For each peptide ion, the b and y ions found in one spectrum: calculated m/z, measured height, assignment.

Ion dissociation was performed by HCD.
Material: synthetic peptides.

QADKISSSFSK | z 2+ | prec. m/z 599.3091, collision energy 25
  998.5153   667 [y9]
  755.3934   667 [y7]
  642.3093   1000 [y6]
  234.1448   667 [y2]

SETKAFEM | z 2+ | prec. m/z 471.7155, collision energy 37
  793.3727   20 [b7]
  726.3491   170 [y6]
  664.3301   90 [b6]
  625.3014   100 [y5]
  517.2617   220 [b5]
  497.2065   10 [y4]
  446.2245   50 [b4]
  426.1693   30 [y3]
  318.1296   80 [b3]
  279.1009   70 [y2]
  217.0819   540 [b2]
  150.0583   1000 [y1]

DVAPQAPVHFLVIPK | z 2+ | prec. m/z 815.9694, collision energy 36
  1387.7732   20 [b13]
  1345.7991   50 [y12]
  1274.6892   70 [b12]
  1175.6207   90 [b11]
  1120.6877   50 [y10]
  1062.5367   60 [b10]
  1049.6506   100 [y9]
  915.4683   50 [b9]
  853.5294   30 [y7]
  778.4094   20 [b8]
  716.4705   30 [y6]
  673.4032   40 [y12(2+)]
  582.2882   30 [b6]
  569.4021   30 [y5]
  560.8475   20 [y10(2+)]
  456.3181   20 [y4]
  427.2683   20 [y7(2+)]
  383.1925   20 [b4]
  357.2496   80 [y3]
  286.1397   70 [b3]
  244.1656   1000 [y2]
  215.1026   490 [b2]
  147.1128   160 [y1]

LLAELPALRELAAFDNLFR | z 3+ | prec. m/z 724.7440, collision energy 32
  1195.6106   20 [y10]
  1066.5680   20 [y9]
  1030.0704   120 [y18(2+)]
  973.5283   1000 [y17(2+)]
  953.4839   50 [y8]
  938.0098   240 [y16(2+)]
  882.4468   40 [y7]
  873.4885   350 [y15(2+)]
  816.9465   900 [y14(2+)]
  811.4097   40 [y6]
  768.4201   30 [y13(2+)]
  732.9016   20 [y12(2+)]
  676.3595   10 [y11(2+)]
  664.3413   30 [y5]
  549.3143   190 [y4]
  427.2551   100 [b4]
  322.1874   10 [y2]
  298.2125   70 [b3]
  227.1754   260 [b2]
  175.1190   60 [y1]

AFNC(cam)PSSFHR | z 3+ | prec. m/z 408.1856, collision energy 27
  890.3937   50 [y7]
  730.3631   1000 [y6]
  633.3104   180 [y5]
  576.2562   40 [y9(2+)]
  546.2783   170 [y4]
  502.7220   110 [y8(2+)]
  493.1864   10 [b4]
  459.2463   90 [y3]
  445.7005   240 [y7(2+)]
  365.6852   280 [y6(2+)]
  333.1557   20 [b3]
  317.1588   20 [y5(2+)]
  312.1779   80 [y2]
  273.6428   20 [y4(2+)]
  219.1128   140 [b2]
  175.1190   100 [y1]

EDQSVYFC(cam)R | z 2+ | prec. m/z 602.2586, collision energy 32
  1074.4673   20 [y8]
  959.4404   100 [y7]
  831.3818   460 [y6]
  744.3497   270 [y5]
  645.2814   1000 [y4]
  482.2180   320 [y3]
  460.1674   30 [b4]
  373.1354   40 [b3]
  335.1496   120 [y2]
  323.1443   20 [y4(2+)]
  245.0768   40 [b2]
  175.1190   100 [y1]